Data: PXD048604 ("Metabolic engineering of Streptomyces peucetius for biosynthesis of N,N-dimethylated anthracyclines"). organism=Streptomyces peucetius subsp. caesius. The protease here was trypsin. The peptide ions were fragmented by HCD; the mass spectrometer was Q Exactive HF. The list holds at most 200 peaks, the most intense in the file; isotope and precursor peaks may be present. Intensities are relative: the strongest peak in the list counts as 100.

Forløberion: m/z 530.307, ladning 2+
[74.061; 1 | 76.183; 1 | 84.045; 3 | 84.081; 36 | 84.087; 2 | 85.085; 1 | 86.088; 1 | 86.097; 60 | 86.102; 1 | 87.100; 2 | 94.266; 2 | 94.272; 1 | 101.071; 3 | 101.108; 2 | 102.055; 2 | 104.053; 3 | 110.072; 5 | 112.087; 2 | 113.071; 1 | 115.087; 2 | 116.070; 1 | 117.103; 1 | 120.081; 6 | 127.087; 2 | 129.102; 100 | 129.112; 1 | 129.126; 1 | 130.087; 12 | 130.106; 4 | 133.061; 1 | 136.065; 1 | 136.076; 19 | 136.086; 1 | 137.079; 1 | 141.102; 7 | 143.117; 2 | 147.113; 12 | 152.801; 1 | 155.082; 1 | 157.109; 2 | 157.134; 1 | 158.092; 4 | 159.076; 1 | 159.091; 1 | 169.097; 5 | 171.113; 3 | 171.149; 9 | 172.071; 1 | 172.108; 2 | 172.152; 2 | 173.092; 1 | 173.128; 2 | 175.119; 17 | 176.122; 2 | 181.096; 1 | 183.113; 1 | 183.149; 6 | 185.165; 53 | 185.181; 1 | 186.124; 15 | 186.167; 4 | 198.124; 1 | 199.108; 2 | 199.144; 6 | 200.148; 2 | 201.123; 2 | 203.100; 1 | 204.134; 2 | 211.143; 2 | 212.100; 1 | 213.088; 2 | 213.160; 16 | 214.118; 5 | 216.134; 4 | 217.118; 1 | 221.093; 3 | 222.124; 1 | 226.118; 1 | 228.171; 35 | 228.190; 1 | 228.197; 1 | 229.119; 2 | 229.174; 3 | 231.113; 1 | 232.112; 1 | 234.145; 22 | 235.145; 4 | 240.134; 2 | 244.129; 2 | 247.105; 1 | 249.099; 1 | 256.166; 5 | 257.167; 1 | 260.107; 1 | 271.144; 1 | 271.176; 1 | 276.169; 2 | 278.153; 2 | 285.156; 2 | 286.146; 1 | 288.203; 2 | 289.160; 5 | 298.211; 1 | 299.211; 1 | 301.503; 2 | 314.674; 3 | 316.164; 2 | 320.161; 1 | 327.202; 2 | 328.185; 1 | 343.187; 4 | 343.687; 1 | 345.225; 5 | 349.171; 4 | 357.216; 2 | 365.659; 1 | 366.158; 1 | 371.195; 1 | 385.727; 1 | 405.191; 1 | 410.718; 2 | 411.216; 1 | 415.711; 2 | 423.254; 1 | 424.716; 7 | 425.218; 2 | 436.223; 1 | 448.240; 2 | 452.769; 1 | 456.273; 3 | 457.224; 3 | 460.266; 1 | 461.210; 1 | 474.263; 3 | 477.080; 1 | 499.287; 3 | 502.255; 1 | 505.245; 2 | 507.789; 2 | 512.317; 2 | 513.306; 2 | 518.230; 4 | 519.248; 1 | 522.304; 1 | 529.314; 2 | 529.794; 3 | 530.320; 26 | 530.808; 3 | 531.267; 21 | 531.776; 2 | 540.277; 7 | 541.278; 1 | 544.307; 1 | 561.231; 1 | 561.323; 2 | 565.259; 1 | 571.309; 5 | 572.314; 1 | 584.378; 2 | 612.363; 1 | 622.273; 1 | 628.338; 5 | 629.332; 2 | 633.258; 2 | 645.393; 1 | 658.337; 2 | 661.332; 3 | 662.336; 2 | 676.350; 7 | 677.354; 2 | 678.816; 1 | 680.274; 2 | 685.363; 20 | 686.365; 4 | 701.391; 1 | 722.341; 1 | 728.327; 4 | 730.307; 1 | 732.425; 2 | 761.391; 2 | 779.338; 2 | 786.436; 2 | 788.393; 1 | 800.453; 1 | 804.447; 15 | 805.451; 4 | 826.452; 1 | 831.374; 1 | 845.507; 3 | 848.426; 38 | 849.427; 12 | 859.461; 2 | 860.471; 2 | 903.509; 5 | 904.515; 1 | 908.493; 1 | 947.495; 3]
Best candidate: [+57.0215]-VVKDLVDSK, probability 0.90
Molecular formula: C46H82N12O16
From protein: Extracellular solute-binding protein (OGH68_28780, A0ABY6IGM8)
Location: 235-243
Precursor neutral mass: 1058.599 Da
Order not shown by the fragments: none
Peak annotations:
mz,ion
147.113,y(1) +K
234.145,y(2) +S
349.171,y(3) +D
448.240,y(4) +V
561.323,y(5) +L
676.350,y(6) +D
804.447,y(7) +K
903.509,y(8) +V
256.166,b(2) +[+57.0215]-VV
499.287,b(4) +KD
130.087,y(1)-NH3
216.134,y(2)-H2O
217.118,y(2)-NH3
658.337,y(6)-H2O
786.436,y(7)-H2O
129.102,a(1)
228.171,a(2)
185.165,internal-LV-CO
201.123,internal-DL-CO
213.160,internal-LV
229.119,internal-DL
244.129,internal-KD
328.185,internal-DLV
357.216,internal-KDL
84.081,immonium K-NH3
86.097,immonium L/I
101.108,immonium K
85.085,immonium K-NH3 isotope
87.100,immonium L/I isotope
186.167,internal-LV-CO isotope
257.167,b(2) isotope
677.354,y(6) isotope
805.451,y(7) isotope
904.515,y(8) isotope